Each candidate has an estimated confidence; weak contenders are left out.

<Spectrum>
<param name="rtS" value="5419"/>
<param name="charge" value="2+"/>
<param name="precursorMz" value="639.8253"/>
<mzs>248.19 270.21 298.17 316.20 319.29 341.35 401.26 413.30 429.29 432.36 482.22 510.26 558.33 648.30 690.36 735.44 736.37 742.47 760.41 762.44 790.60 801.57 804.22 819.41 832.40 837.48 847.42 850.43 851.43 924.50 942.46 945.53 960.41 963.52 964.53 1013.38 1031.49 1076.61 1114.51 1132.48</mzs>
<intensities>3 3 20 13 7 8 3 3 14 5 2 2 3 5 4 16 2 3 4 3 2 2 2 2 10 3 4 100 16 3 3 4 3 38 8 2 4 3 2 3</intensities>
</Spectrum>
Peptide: DSLIDSESIATK
Chance of being right: 0.99
Next best: none found
Chemical formula: C53H91N13O23; Cleavages seen: 10 of 11; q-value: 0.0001; Source protein: Sugar ABC transporter substrate-binding protein (B9G79_08760, A0A1Z3N887); Position in protein: 460-471; Species: Bdellovibrio bacteriovorus; Precursor neutral mass: 1277.636 Da; Order not fixed by the main ion series: D1-S2
Ion assignments: 248.19 (y2), 298.17 (b3-H2O), 316.20 (b3), 319.29 (y3), 401.26 (a4), 429.29 (b4), 432.36 (y4), 482.22 (y9²⁺), 648.30 (y6), 735.44 (y7), 736.37 (y7 13C), 742.47 (b7-H2O), 760.41 (b7), 819.41 (a8), 832.40 (y8-H2O), 847.42 (b8), 850.43 (y8), 851.43 (y8 13C), 942.46 (b9-H2O), 945.53 (y9-H2O), 960.41 (b9), 963.52 (y9), 964.53 (y9 13C), 1031.49 (b10), 1076.61 (y10), 1114.51 (b11-H2O), 1132.48 (b11)

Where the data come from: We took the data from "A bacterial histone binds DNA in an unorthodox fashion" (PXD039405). Recorded for this sample: organism: Bdellovibrio bacteriovorus; material: cells; extract: sucrose gradient top fraction (soluble cytosolic proteins); method: LTQ Orbitrap Velos, CID, 120 min stepped gradient. Peptides were produced with trypsin as the protease. Fragmented using CID. The fragment scans are low resolution (about ±0.5 m/z).